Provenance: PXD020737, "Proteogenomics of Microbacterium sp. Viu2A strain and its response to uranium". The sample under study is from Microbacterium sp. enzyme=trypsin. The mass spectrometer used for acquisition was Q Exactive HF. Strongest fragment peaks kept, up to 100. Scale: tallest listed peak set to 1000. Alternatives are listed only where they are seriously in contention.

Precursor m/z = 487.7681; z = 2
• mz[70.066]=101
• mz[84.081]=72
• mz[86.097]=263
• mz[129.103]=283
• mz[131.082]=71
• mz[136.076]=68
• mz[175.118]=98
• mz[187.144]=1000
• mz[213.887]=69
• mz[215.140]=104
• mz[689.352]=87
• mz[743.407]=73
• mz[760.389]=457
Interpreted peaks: 187.144 a2, 760.389 y8, 86.097 L/I immonium, 215.140 b2, 175.118 y1, 689.352 y7
Candidates, best first:
1) TLAGETGAVR [very likely]
Mods: none | Molecular formula: C40H71N13O15 | Theoretical neutral mass: 973.5193 Da | Precursor error: +2.4 ppm | Bonds covered: 3 of 9